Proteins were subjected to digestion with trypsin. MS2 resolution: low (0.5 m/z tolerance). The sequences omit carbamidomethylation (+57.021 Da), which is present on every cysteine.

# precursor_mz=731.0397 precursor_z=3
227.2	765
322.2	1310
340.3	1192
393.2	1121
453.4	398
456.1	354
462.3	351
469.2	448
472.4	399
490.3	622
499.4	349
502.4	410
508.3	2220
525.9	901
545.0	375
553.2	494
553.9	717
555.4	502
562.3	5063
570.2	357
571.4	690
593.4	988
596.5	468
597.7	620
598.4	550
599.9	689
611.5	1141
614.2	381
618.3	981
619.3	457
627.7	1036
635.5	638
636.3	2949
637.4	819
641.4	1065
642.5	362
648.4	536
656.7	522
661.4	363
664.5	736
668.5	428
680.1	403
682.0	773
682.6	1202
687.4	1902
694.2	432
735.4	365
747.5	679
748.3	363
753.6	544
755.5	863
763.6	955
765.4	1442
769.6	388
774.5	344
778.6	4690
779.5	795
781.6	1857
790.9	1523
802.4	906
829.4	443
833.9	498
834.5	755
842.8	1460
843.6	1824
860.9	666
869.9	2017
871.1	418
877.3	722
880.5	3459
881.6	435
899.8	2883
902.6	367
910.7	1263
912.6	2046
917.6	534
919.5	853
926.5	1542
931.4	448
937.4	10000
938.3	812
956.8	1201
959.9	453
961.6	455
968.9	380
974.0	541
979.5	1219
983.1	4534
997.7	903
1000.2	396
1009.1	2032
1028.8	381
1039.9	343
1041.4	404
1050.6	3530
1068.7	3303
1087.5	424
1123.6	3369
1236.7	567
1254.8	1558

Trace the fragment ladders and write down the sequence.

Precursor m/z 731.0397 at 3+ works out to 2190.097 Da neutral mass.

y series, C-terminal end first, starting from the mass of water plus a proton (19.018):
y2 322.2: +303.2 = maybe F + R, or M(+15.99) + R; order not shown
y3 393.2: +71.0 = A
y4 508.3: +115.1 = a gap consistent with D
y5 636.3: +128.0 = K/Q
y6 765.4: +129.1 = E
y7 880.5: +115.1 = D
y8 937.4: +56.9 = G
y9 1123.6: +186.2 = W
Whole peptide (MH+) minus the last y ion: 1067.5 = residues not identified by this step

b series (read from the N-terminus; start 1.007, a proton):
b2 227.2: +226.2 = maybe E + P, or L/I + L/I; order not shown
b3 340.3: +113.1 = L/I
b4 453.4: +113.1 = L/I
b6 611.5: +158.1 = maybe A + S, or G + T; order not shown
b7 682.6: +71.1 = A
b8 781.6: +99.0 = V
b9 910.7: +129.1 = E
b10 997.7: +87.0 = S
b11 1068.7: +71.0 = A
b12 1254.8: +186.1 = W

From these steps alone: <226.2>LL<158.1>AVESAWGDE(K/Q)<115.1>A<303.2>. Leu and Ile weigh the same, so both are written L.

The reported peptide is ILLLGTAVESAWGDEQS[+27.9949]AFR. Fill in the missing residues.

226.2 Da is IL, whose residues add up to 226.168.
158.1 Da is GT, whose residues add up to 158.069.
115.1 Da is S[+27.9949], whose residues add up to 115.027.
303.2 Da is FR, whose residues add up to 303.170.
Calculated mass 2190.096 Da; observed 2190.097 Da.

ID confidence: high, 90%
Ions assigned:
- 322.2: y(2)+
- 393.2: y(3)+
- 508.3: y(4)+
- 636.3: y(5)+
- 765.4: y(6)+
- 880.5: y(7)+
- 937.4: y(8)+
- 1123.6: y(9)+
- 562.3: y(9)++
- 641.4: y(11)++
- 755.5: y(13)++
- 790.9: y(14)++
- 869.9: y(16)++
- 983.1: y(18)++
- 227.2: b(2)+
- 340.3: b(3)+
- 453.4: b(4)+
- 611.5: b(6)+
- 682.6: b(7)+
- 781.6: b(8)+
- 910.7: b(9)+
- 997.7: b(10)+
- 499.4: b(10)++
- 1068.7: b(11)+
- 1254.8: b(12)+
- 778.6: b(15)++
- 842.8: b(16)++
- 1009.1: b(19)++
- 618.3: y(5)-H2O+
- 919.5: y(8)-H2O+
- 593.4: b(6)-H2O+
- 664.5: b(7)-H2O+
- 763.6: b(8)-H2O+
- 1050.6: b(11)-H2O+
- 525.9: b(11)-H2O++
- 1236.7: b(12)-H2O+
- 926.5: y(17)++ or b(18)-H2O++
- 619.3: y(5)-H2O+ iso1
- 637.4: y(5)+ iso1
- 881.6: y(7)+ iso1
- 938.3: y(8)+ iso1